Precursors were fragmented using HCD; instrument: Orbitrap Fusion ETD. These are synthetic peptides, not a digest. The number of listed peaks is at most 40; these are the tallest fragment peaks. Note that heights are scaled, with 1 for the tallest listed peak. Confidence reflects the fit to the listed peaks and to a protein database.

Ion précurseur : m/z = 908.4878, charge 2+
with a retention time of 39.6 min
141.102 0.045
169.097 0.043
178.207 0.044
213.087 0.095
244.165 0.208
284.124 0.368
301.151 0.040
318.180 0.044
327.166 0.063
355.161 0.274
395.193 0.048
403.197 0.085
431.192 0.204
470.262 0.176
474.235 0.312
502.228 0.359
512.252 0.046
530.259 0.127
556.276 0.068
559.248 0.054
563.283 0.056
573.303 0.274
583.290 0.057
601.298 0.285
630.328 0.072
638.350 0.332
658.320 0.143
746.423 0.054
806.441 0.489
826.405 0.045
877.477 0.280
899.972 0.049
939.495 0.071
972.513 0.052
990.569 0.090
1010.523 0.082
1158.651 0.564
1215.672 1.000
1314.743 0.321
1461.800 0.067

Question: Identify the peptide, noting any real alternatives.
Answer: APDAFVGPALAPAPAPEPK, near certain

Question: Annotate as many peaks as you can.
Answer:
| m/z | ion |
|---|---|
| 1215.67 | y13 |
| 1158.65 | y12 |
| 806.44 | y8 |
| 284.12 | b3 |
| 502.23 | b5 |
| 638.35 | y6 |
| 1314.74 | y14 |
| 474.24 | a5 |
| 601.30 | b6 |
| 877.48 | y9 |
| 355.16 | b4 |
| 573.30 | a6 |
| 244.17 | y2 |
| 431.19 | PDAF internal |
| 470.26 | y4 |
| 658.32 | b7 |
| 530.26 | PDAFV internal |
| 213.09 | PD internal |
| 990.57 | y10 |
| 1010.52 | b11 |
| 630.33 | a7 |
| 939.50 | b10 |
| 1461.80 | y15 |
| 327.17 | a4 |
| 583.29 | b6-H2O |
| 563.28 | PAPAPE internal |
| 899.97 | precursor-NH3++ |
| 395.19 | PAPE internal |
| 141.10 | a2 |
| 826.41 | b9 |
| 318.18 | AFV internal |
| 169.10 | b2 |

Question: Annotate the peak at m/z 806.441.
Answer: The ion at m/z 806.441 is y8, corresponding to the last 8 residues (PAPAPEPK), charge 1+.

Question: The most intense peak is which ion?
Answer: The peak at m/z 1215.672 is the ion y13, which here means the last 13 residues (GPALAPAPAPEPK), charge 1+.